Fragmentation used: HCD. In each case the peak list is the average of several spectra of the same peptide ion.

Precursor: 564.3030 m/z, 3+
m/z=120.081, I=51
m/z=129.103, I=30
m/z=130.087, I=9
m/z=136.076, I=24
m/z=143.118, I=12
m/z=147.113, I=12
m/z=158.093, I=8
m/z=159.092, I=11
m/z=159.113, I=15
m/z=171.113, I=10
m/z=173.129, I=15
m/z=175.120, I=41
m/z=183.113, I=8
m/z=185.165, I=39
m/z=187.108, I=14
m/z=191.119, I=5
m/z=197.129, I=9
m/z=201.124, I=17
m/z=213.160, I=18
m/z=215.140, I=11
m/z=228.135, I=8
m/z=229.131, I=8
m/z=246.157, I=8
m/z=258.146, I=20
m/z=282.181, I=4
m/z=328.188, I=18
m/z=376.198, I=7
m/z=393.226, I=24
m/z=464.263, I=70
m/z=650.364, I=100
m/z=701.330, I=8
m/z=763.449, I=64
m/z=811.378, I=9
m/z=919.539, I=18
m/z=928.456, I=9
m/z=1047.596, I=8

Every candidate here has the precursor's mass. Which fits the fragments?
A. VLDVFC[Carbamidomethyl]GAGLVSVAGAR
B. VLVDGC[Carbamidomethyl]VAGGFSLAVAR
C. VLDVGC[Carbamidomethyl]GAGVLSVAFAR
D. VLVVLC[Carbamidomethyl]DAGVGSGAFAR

The answer is VLDVGC[Carbamidomethyl]GAGVLSVAFAR, option C. The b and y ion matches total 4 for A, 6 for B, 12 for C and 5 for D.

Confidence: secure, 99%
Ions assigned:
  120.081 imm(F)
  143.118 int VA-CO
  158.093 y1-NH3
  159.113 int SV-CO
  171.113 int VA
  173.129 int LS-CO
  175.120 y1
  183.113 int LS-H2O
  185.165 a2
  187.108 int SV
  201.124 int LS
  213.160 b2
  228.135 int AGV
  229.131 y2-NH3
  246.157 y2
  258.146 int SVA
  328.188 b3
  376.198 y3-NH3
  393.226 y3
  464.263 y4
  650.364 y6
  701.330 b7
  763.449 y7
  811.378 b9-H2O
  919.539 y9
  928.456 b10
  1047.596 y11